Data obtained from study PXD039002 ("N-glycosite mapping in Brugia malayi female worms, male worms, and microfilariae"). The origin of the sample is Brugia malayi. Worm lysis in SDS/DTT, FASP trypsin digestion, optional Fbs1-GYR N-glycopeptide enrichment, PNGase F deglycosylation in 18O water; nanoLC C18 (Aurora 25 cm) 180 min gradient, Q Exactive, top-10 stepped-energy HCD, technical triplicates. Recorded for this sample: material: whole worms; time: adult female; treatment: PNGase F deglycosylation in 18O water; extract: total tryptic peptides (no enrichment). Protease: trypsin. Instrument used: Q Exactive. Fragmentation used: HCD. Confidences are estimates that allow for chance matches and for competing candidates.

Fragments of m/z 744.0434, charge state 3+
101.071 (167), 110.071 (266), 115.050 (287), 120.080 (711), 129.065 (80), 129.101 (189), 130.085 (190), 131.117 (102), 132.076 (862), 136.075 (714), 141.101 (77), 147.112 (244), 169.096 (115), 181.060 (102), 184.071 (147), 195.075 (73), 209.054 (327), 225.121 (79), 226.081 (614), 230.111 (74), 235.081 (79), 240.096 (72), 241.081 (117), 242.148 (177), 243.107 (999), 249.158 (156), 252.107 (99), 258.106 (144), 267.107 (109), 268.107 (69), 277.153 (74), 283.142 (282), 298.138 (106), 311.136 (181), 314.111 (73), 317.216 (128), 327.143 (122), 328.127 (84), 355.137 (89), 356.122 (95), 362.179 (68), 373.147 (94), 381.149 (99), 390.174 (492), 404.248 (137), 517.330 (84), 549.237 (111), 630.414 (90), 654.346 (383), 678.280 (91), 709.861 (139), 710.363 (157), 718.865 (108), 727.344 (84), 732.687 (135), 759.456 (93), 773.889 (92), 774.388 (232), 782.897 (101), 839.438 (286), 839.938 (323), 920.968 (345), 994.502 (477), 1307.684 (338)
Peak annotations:
m/z 147.112: y1 +K
m/z 317.216: y3 +GL
m/z 404.248: y4 +S
m/z 517.330: y5 +L
m/z 630.414: y6 +L
m/z 759.456: y7 +E
m/z 1307.684: y12
m/z 654.346: y12++
m/z 718.865: y13++ +E
m/z 782.897: y14++ +Q
m/z 839.438: y15++ +L
m/z 920.968: y16++ +Y
m/z 994.502: y17++ +F
m/z 243.107: b2 +NQ
m/z 390.174: b3 +F
m/z 129.101: y1-H2O
m/z 130.085: y1-NH3
m/z 709.861: y13-H2O++
m/z 773.889: y14-H2O++
m/z 774.388: y14-NH3++
m/z 226.081: b2-NH3
m/z 373.147: b3-NH3
m/z 362.179: a3
m/z 141.101: internal-PA-CO
m/z 169.096: internal-PA
m/z 230.111: internal-QE-CO
m/z 240.096: internal-QE-H2O
m/z 242.148: internal-LQ
m/z 249.158: internal-YL-CO
m/z 252.107: internal-NH
m/z 258.106: internal-QE
m/z 267.107: internal-HE
m/z 277.153: internal-YL
m/z 283.142: internal-FY-CO
m/z 298.138: internal-EPA
m/z 311.136: internal-FY
m/z 381.149: internal-ENH
m/z 549.237: internal-PAENH
m/z 678.280: internal-PAENHE
m/z 101.071: imm Q
m/z 110.071: imm H
m/z 120.080: imm F
m/z 136.075: imm Y
m/z 710.363: y13-H2O++ 13C
m/z 839.938: y15++ 13C
Likeliest peptide: NQFYLQEPAENHELLSGLK
Match confidence: 0.99
PTMs: none; Calculated monoisotopic mass: 2229.1066 Da; Explained intensity: 77%; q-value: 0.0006; Termini: one end was not made by the enzyme